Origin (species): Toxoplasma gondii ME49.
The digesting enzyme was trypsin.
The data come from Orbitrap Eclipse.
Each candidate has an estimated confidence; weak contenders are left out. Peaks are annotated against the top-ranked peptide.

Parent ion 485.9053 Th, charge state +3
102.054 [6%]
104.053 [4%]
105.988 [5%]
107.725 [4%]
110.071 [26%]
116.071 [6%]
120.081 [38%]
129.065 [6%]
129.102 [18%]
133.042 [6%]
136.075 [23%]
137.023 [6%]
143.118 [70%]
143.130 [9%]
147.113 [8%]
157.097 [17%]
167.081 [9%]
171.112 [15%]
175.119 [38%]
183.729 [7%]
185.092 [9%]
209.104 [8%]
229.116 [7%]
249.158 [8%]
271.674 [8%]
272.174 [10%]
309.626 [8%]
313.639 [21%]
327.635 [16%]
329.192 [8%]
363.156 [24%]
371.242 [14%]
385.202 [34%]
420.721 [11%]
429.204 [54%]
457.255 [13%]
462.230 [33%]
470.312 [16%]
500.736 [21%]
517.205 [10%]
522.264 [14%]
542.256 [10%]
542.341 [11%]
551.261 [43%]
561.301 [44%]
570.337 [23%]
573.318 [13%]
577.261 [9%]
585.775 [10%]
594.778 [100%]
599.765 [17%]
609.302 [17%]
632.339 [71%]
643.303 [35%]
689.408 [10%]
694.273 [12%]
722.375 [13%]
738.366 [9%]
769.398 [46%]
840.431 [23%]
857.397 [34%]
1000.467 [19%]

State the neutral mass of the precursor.
Multiplying (m/z − 1.00728) by 3 gives a neutral mass of 1454.694 Da.

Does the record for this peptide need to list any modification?
Yes, the peptide has carbamidomethylation on C6.

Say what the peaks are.
y1 +R = 175.119, y4 +SAE = 462.230, y5 +V = 561.301, y6 +A = 632.339, y7 +H = 769.398, y7^2 = 385.202, y8 +A = 840.431, y8^2 = 420.721, y9 +C[Carbamidomethyl] = 1000.467, y9^2 = 500.736, y10^2 +T = 551.261, y11^2 +S = 594.778, y12^2 +P = 643.303, y12^3 = 429.204, b2 +GL = 171.112, y10-18^2 = 542.256, y11-18^2 = 585.775, a2 = 143.118, internal-PS-28 = 157.097, internal-PS-18 = 167.081, internal-PS = 185.092, internal-AH = 209.104, imm E = 102.054, imm H = 110.071, imm C(cam) = 133.042

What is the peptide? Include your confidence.
GLPSTC[Carbamidomethyl]AHAVSAER
Match probability: 99%